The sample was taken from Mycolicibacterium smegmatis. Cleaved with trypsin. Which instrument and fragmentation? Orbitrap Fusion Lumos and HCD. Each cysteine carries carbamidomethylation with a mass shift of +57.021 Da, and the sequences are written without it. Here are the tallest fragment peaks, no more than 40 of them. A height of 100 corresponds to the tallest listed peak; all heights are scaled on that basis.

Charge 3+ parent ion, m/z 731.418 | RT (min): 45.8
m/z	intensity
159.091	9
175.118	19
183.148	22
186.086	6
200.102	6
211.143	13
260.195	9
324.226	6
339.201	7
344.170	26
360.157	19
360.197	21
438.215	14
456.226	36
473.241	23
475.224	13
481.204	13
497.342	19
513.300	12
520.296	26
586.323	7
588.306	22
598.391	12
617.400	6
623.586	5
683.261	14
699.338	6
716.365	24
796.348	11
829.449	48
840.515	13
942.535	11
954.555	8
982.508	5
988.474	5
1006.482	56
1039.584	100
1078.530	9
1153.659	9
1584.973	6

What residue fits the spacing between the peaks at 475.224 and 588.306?
A difference of 113.082 is observed; it matches leucine or isoleucine (L/I), residue mass 113.084.

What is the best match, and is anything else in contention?
KIIAATIENAQPILQIDNAR
Confidence: near certain

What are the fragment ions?
y1 = 175.118, y3 = 360.197, y4 = 475.224, y5 = 588.306, y6 = 716.365, y7 = 829.449, y8 = 942.535, y9 = 1039.584, y9²⁺ = 520.296, b5 = 497.342, b6 = 598.391, b8 = 840.515, b9 = 954.555, b10²⁺ = 513.300, b11 = 1153.659, y6-NH3 = 699.338, internal PI-CO = 183.148, internal NA = 186.086, internal AQ = 200.102, internal PI = 211.143, internal PIL = 324.226, internal QPI = 339.201

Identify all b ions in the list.
b5, b6, b8, b9, b10 and b11.

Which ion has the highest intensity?
The signal at m/z 1039.584 corresponds to y9, namely the last 9 residues (PILQIDNAR), charge 1+.

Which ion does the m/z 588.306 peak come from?
The ion at m/z 588.306 is y5, corresponding to the last 5 residues (IDNAR), charge 1+.